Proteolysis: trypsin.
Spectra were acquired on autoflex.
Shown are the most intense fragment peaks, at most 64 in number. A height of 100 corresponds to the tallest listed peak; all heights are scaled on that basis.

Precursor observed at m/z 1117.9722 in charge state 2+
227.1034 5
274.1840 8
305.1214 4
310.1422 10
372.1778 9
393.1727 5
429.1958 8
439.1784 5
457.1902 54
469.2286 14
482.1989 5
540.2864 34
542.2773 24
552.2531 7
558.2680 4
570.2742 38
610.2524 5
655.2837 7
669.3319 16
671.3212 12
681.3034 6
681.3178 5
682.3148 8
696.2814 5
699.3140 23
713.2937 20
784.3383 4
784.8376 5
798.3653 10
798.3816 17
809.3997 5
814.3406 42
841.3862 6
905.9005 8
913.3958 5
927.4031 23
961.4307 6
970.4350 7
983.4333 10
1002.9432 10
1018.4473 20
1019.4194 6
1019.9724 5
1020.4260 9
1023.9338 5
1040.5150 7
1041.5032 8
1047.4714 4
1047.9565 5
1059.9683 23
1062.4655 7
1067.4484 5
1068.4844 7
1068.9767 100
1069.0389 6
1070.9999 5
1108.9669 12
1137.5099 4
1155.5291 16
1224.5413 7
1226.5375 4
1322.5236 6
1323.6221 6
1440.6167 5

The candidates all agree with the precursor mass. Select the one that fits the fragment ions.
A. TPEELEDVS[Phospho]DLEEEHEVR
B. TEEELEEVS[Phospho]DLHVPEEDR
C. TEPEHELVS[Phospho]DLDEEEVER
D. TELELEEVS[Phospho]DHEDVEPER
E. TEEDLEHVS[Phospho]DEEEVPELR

A = TPEELEDVS[Phospho]DLEEEHEVR. Matched b and y ion counts: 13 for A, 2 for B, 3 for C, 3 for D and 3 for E.

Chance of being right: 99%
Annotated peaks: {"227.1034": "int PE", "274.1840": "y2", "310.1422": "b3-18", "372.1778": "int EEL", "429.1958": "a4", "439.1784": "b4-18", "457.1902": "b4", "469.2286": "int PEEL", "540.2864": "y4", "542.2773": "a5", "570.2742": "b5", "669.3319": "y5", "671.3212": "a6", "681.3034": "b6-18", "699.3140": "b6", "713.2937": "int PEELED", "784.3383": "y13-98^2", "784.8376": "y13-98^2 isotope", "798.3816": "y6", "814.3406": "b7", "927.4031": "y7", "1018.4473": "y17-98^2", "1040.5150": "y8", "1067.4484": "y17^2", "1068.9767": "prec-98^2", "1108.9669": "prec-18^2", "1137.5099": "y9-18", "1155.5291": "y9", "1224.5413": "y10-98", "1322.5236": "y10", "1323.6221": "y11-98"}